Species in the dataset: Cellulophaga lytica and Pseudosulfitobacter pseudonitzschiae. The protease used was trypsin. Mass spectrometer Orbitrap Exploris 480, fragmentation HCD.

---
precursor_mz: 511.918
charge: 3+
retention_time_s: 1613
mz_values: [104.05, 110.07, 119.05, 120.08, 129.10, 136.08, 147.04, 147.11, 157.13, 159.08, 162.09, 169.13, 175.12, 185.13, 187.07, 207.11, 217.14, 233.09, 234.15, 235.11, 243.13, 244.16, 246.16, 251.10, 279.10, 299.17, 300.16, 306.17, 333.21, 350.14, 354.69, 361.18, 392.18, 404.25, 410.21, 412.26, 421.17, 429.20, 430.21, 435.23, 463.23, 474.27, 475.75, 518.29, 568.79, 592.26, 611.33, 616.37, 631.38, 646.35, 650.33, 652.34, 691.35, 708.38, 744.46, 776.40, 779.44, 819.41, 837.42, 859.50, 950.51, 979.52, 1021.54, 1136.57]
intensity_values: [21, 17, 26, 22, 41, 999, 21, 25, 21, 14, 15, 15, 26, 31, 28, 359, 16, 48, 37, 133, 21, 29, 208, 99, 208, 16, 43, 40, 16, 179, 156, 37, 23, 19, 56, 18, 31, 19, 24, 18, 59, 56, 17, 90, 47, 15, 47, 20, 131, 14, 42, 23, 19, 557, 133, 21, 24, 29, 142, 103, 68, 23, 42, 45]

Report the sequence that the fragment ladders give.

Given a precursor m/z of 511.918 and a charge of 3+, the neutral mass equals 1532.732 Da.

From a start of water plus a proton (19.018), the y ions read from the C-terminal end:
y1 175.12: +156.10 = R
y2 246.16: +71.04 = A
y3 361.18: +115.02 = D
y4 474.27: +113.09 = L/I
y5 611.33: +137.06 = H
y6 708.38: +97.05 = P
y7 837.42: +129.04 = E
y8 950.51: +113.09 = L/I
y9 1021.54: +71.03 = A
y10 1136.57: +115.03 = D
The gap from the last y ion to the whole peptide (MH+) is 397.17, which corresponds to residues left unassigned

What the steps support is [397.17 Da]DALEPHLDAR; they leave the rest open. I and L are not distinguished.

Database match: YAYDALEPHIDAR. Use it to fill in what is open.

YAY accounts for the 397.17 gap (calc. 397.164).
Peptide mass: 1532.726 Da (calculated).

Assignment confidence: 0.99
Ions assigned:
  175.12 y1
  246.16 y2
  361.18 y3
  474.27 y4
  611.33 y5
  306.17 y5++
  708.38 y6
  354.69 y6++
  837.42 y7
  950.51 y8
  475.75 y8++
  1021.54 y9
  1136.57 y10
  568.79 y10++
  650.33 y11++
  235.11 b2
  691.35 y6-NH3
  819.41 y7-H2O
  410.21 y7-H2O++
  207.11 a2
  157.13 AL-CO internal
  159.08 DA-CO internal
  185.13 AL internal
  187.07 DA internal
  243.13 LE internal
  251.10 YD-CO internal
  279.10 YD internal
  300.16 DAL internal
  350.14 AYD internal
  421.17 AYDA internal
  429.20 DALE internal
  463.23 PHID internal
  110.07 Imm-H
  136.08 Imm-Y